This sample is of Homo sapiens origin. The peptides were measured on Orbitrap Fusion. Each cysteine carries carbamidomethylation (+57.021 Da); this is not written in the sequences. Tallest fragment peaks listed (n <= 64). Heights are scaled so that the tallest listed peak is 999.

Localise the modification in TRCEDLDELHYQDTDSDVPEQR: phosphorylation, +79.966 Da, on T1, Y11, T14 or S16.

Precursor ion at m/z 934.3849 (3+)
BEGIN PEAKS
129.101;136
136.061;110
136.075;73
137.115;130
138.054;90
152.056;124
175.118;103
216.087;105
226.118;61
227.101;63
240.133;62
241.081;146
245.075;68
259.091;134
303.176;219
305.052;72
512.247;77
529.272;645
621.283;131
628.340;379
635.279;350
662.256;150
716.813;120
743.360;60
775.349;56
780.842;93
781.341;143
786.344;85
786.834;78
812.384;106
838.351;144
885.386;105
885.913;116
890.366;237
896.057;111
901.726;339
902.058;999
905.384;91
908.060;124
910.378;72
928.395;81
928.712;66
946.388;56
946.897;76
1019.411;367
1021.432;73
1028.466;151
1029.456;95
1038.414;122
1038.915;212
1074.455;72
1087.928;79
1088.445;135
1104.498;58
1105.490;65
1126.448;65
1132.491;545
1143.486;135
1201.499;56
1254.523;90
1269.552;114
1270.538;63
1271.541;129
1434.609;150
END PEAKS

There is a fit between y7 at 910.378 and b15 2+ at 946.388 and S16, and none between y7 at 910.378 and b15 2+ at 946.388 and T14. On the basis of b11 2+ at 716.813, b12 2+ at 780.842 and b13 2+ at 838.351, the site that fits is S16, not Y11. The evidence from b10 2+ at 635.279, b8 at 1019.411 and b9 at 1132.491 fits S16 and not T1. The modification is placed on S16, which gives TRCEDLDELHYQDTDS[Phospho]DVPEQR.

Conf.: 98%
Ions assigned:
136.075 → immonium Y
175.118 → y1
227.101 → int. PE
245.075 → int. ED
303.176 → y2
512.247 → y4-NH3
529.272 → y4
628.340 → y5
635.279 → b10 2+
662.256 → b5
716.813 → b11 2+
743.360 → y6
775.349 → b6
780.842 → b12 2+
781.341 → b12 2+ 13C
786.344 → y13-H3PO4 2+
786.834 → y13-H3PO4 2+ 13C
812.384 → y7-H3PO4
838.351 → b13 2+
890.366 → b7
901.726 → parent-H3PO4 3+
902.058 → parent-H3PO4 3+ 13C
910.378 → y7
928.712 → parent-NH3 3+
946.388 → b15 2+
946.897 → b15 2+ 13C
1019.411 → b8
1028.466 → y9-H3PO4
1029.456 → y9-H3PO4 13C
1038.414 → b17-H3PO4 2+
1038.915 → b17-H3PO4 2+ 13C
1104.498 → a9
1105.490 → a9 13C
1126.448 → y9
1132.491 → b9
1143.486 → y10-H3PO4
1269.552 → b10
1270.538 → b10 13C
1271.541 → y11-H3PO4
1434.609 → y12-H3PO4